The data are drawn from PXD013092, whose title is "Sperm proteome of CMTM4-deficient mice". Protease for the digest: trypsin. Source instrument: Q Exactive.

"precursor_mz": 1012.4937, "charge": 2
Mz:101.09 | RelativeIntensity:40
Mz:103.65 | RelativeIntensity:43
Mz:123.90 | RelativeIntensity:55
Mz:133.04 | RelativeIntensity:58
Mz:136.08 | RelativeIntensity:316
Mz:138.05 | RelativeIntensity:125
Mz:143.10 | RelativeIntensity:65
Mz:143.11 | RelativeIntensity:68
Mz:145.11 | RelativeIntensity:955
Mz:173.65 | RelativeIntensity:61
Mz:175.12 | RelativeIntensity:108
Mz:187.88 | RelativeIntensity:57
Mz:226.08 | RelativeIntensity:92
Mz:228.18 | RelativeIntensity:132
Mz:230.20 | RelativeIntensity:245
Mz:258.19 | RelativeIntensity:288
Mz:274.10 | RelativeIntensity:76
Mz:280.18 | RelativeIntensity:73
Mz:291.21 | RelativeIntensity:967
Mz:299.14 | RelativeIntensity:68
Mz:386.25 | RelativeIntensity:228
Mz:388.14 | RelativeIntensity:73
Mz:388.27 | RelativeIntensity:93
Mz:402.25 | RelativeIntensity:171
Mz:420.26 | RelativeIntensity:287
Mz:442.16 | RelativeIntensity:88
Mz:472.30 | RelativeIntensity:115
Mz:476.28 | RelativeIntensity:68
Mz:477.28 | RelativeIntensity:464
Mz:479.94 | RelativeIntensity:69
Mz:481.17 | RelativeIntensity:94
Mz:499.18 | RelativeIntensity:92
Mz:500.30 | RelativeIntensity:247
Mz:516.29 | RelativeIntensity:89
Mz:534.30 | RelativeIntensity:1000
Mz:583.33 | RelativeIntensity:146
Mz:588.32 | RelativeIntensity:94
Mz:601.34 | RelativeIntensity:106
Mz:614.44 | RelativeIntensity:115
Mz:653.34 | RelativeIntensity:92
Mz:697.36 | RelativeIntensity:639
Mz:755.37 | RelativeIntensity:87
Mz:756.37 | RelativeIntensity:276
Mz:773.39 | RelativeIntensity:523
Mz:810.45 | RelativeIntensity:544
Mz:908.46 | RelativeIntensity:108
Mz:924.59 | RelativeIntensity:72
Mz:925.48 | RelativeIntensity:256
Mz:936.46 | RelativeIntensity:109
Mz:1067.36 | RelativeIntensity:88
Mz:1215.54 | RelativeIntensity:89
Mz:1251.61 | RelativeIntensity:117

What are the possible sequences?
[iTRAQ4plex]-IQNTGDYYDLYGGEK[iTRAQ4plex]
Estimated confidence: high

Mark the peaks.
534.30 (y4), 291.21 (y1), 145.11 (intact tag), 697.36 (y5), 810.45 (y6), 773.39 (b6), 477.28 (y3), 136.08 (imm. Y), 258.19 (b1), 420.26 (y2), 756.37 (b6-17), 925.48 (y7), 500.30 (b3), 230.20 (a1), 386.25 (b2), 402.25 (y2-18), 583.33 (b4-18), 1251.61 (y9), 472.30 (a3), 936.46 (b7), 908.46 (y7-17), 601.34 (b4), 516.29 (y4-18), 442.16 (int(DYY)), 755.37 (b6-18), 274.10 (int(TGD)), 388.14 (int(NTGD))

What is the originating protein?
Tyrosine-protein phosphatase non-receptor type 11 (Ptpn11, P35235), residues 56 to 70.

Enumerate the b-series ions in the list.
b1, b2, b3, b4, b6 and b7.

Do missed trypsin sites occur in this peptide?
No site was missed.

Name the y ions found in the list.
y1, y2, y3, y4, y5, y6, y7 and y9.